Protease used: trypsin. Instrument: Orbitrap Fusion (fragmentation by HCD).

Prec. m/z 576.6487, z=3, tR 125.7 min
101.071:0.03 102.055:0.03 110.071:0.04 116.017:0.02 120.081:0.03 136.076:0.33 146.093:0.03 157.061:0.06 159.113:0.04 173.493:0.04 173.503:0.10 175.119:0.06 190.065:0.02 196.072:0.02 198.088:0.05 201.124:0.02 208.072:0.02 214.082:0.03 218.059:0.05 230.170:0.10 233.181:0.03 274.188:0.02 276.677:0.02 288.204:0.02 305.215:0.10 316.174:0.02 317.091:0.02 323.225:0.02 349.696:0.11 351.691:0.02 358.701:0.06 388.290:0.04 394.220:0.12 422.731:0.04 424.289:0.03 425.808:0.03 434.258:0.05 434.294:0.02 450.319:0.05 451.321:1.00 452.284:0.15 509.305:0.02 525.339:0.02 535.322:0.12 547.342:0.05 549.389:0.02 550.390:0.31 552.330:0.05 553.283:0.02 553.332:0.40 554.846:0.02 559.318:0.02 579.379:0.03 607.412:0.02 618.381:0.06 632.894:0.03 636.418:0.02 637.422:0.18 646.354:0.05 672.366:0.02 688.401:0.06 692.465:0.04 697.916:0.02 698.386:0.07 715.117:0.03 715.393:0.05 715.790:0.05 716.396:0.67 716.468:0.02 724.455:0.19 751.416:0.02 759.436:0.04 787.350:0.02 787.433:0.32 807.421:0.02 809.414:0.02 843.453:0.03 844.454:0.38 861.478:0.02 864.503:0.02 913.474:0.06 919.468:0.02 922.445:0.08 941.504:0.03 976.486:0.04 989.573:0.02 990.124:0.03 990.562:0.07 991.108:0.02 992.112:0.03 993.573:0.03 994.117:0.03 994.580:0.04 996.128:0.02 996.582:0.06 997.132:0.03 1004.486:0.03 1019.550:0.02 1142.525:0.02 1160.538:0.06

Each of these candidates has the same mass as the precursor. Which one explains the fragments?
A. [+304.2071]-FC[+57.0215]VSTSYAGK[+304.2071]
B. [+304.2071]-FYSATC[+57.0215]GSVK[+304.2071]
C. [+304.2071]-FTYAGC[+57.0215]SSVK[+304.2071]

It's C: [+304.2071]-FTYAGC[+57.0215]SSVK[+304.2071]. Matched b and y ions: 3 for A, 4 for B and 11 for C.

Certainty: 99%
Assigned peaks:
120.08 → F immonium
136.08 → Y immonium
190.07 → GC[+57.0215]-CO internal
218.06 → GC[+57.0215] internal
305.22 → cleaved tag
424.29 → a1+
434.29 → y1-NH3+
451.32 → y1+
452.28 → b1+
525.34 → a2+
535.32 → b2-H2O+
550.39 → y2+
553.33 → b2+
637.42 → y3+
688.40 → a3+
698.39 → b3-H2O+
716.40 → b3+
724.46 → y4+
759.44 → a4+
787.43 → b4+
844.45 → b5+
941.50 → y6+
976.49 → a6+
1004.49 → b6+
1160.54 → b8-H2O+